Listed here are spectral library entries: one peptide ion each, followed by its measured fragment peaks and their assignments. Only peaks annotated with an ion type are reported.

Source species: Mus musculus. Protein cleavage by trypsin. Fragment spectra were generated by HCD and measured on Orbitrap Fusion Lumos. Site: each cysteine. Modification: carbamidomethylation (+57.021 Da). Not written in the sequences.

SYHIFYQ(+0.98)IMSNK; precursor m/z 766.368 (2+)
	129.102: 51 = y1-H2O
	130.086: 7 = y1-NH3
	136.075: 18 = imm. Y
	147.112: 12 = y1
	223.106: 13 = a2
	223.154: 22 = internal-HI-CO
	244.128: 10 = y2-NH3
	251.149: 20 = internal-HI
	261.155: 20 = y2
	301.129: 9 = internal-YH
	348.188: 25 = y3
	370.149: 41 = b3-H2O
	388.162: 100 = b3
	440.182: 7 = internal-FYQ(+0.98)
	473.251: 4 = a4
	479.226: 23 = y4
	501.244: 26 = b4
	553.269: 6 = internal-IFYQ(+0.98)
	592.311: 11 = y5
	641.318: 15 = y10++
	641.824: 18 = y10++ isotope
	648.312: 12 = b5
	721.361: 7 = y6
	811.379: 7 = b6
	884.427: 14 = y7
	940.423: 18 = b7
	1031.487: 50 = y8
	1053.508: 8 = b8
	1144.575: 26 = y9
Estimated probability: 99%